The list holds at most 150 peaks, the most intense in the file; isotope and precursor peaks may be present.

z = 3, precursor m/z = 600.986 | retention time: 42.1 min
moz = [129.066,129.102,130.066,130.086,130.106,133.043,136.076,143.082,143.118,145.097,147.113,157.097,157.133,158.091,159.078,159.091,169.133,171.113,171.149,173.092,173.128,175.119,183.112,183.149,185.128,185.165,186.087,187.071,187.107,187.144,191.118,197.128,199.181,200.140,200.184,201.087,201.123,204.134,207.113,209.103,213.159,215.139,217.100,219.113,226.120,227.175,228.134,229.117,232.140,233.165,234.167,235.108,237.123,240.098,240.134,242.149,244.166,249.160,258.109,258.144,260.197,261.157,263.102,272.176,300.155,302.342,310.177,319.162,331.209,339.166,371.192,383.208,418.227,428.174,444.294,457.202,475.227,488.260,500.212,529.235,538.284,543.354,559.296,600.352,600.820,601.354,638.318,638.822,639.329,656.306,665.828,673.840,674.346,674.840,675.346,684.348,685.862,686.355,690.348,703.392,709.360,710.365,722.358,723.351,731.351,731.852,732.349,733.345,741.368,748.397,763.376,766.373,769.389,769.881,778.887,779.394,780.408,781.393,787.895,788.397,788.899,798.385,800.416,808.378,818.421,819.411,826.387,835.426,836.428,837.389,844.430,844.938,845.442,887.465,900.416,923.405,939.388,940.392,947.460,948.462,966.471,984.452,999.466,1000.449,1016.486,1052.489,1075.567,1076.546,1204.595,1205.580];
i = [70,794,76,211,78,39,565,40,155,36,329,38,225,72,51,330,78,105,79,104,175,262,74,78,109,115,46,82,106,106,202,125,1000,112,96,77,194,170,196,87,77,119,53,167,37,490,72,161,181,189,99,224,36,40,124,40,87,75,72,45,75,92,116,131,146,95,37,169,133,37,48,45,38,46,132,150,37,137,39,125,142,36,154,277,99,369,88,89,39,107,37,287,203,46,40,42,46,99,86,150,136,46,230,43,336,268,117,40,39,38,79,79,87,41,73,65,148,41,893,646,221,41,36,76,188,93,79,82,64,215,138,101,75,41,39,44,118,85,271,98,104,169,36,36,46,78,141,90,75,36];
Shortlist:
1. IILDAAEKEDC[Carbamidomethyl]VIVGR: 0.90
Chemical formula: C77H133N21O26S; Matched intensity: 39%; Backbone bonds with an ion: 15 of 15; Observed mass: 1799.936 Da
Explained peaks:
- imm. C(cam), 133.043
- y1-NH3, 158.091
- y1, 175.119
- a2, 199.181
- a2 13C, 200.184
- b2, 227.175
- y2, 232.140
- DAA internal, 258.109
- LDA internal, 300.155
- y3, 331.209
- LDAA internal, 371.192
- y4, 444.294
- y9^2, 538.284
- y5, 543.354
- y11^2, 638.318
- y11^2 13C, 638.822
- y11^2 13C2, 639.329
- y12^2, 673.840
- y12^2 13C, 674.346
- y6-NH3, 686.355
- y6, 703.392
- y13-H2O^2, 722.358
- y13^2, 731.351
- y13^2 13C, 731.852
- y13^2 13C2, 732.349
- y14-H2O^2, 778.887
- y14-H2O^2 13C, 779.394
- y14^2, 787.895
- y14^2 13C, 788.397
- y14^2 13C2, 788.899
- y7-H2O, 800.416
- y7, 818.421
- y15-H2O^2, 835.426
- y15^2, 844.430
- y15^2 13C, 844.938
- y15^2 13C2, 845.442
- y8, 947.460
- y8 13C, 948.462
- y9, 1075.567
- y10, 1204.595

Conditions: Digestion protease: trypsin.